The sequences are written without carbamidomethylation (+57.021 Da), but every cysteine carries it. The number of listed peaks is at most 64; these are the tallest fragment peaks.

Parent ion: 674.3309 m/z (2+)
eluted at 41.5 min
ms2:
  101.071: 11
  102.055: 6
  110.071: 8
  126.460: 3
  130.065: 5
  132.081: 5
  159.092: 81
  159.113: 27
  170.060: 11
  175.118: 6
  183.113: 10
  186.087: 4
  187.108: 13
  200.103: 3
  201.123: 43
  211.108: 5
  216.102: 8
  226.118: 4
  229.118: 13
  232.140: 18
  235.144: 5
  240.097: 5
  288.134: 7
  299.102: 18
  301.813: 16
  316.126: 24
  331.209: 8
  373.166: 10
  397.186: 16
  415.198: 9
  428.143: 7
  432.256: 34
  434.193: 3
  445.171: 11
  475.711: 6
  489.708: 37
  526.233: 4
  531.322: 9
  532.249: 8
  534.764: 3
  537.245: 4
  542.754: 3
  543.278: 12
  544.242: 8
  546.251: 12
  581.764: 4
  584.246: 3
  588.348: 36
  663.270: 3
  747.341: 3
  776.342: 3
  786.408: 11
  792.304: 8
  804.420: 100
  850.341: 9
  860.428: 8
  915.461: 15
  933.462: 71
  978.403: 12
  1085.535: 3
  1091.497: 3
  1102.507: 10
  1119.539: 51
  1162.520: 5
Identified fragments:
a1 102.055
W immonium 159.092
y1 175.118
a2 201.123
b2-18 211.108
b2 229.118
y2 232.140
y3 331.209
b3-18 397.186
b3 415.198
y4 432.256
WEE internal 445.171
b4-18 526.233
y5 531.322
b4 544.242
y6 588.348
y8-18 786.408
y8 804.420
y9 933.462
y10-17 1102.507
y10 1119.539
Hits: {"EVWEESGVTVGR": "99%"}
Elemental formula: C58H90N16O21
Mass error: +0.4 ppm
Share of listed intensity explained: 60%
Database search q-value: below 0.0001
Source protein: NAD(+) diphosphatase (SMACR_06704, A0A8S8ZWD5)
Residues: 338-349
Protein's organism: Sordaria macrospora
Precursor neutral mass: 1346.647 Da
Residues the ladder does not order: E1-V2, E5-S6

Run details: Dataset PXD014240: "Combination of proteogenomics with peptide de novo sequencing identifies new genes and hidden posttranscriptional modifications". The sample derives from Sordaria macrospora. Experimental condition: strain: R19027 (wild type); genotype: wild type; genome: PRJNA391581; material: mycelium; time: 7 days; medium: BMM liquid medium; method: trypsin digestion, pH 8. The protein sample was treated with trypsin for digestion.